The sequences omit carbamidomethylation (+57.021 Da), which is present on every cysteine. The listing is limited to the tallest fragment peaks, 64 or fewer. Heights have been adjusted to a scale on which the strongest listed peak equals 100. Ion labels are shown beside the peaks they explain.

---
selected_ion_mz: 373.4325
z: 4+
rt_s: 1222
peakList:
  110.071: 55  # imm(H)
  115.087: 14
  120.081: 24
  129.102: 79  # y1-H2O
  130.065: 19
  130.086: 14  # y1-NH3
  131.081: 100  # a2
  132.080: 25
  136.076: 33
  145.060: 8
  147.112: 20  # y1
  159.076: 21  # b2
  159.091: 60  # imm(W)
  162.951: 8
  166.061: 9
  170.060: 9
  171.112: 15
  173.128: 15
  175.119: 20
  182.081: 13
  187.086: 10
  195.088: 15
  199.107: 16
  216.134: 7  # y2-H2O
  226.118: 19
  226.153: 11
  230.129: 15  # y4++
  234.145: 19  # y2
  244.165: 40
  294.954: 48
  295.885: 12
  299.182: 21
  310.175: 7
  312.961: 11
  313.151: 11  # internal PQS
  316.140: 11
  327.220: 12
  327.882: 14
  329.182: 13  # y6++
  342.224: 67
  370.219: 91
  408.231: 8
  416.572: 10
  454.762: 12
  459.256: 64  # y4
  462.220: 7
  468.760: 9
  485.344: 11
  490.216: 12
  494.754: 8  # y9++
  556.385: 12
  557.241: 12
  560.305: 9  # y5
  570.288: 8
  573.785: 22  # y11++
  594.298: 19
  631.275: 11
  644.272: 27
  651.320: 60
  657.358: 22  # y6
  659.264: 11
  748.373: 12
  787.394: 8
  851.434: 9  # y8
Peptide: SAWTGHGHPTPQSK
Conf.: 99%
Runners-up: nothing close
Mods: none
Formula: C65H95N21O20
Error: -3.6 ppm
Share of listed intensity explained: 39%
Cleavages seen: 9 of 13
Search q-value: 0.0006
Protein match: Transcriptional regulator ERG (ERG, P11308)
Location: 258-271
Species: Homo sapiens
Observed mass: 1489.701 Da

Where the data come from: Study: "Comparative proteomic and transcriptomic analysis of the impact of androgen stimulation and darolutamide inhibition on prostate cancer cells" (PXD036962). Source species: Homo sapiens. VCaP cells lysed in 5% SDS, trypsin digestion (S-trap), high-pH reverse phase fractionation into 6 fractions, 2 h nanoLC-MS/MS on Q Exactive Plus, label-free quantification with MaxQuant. Experimental condition: strain: VCaP; material: prostate cancer cell line. Protease: trypsin. Recorded with HCD fragmentation (instrument: Q Exactive Plus).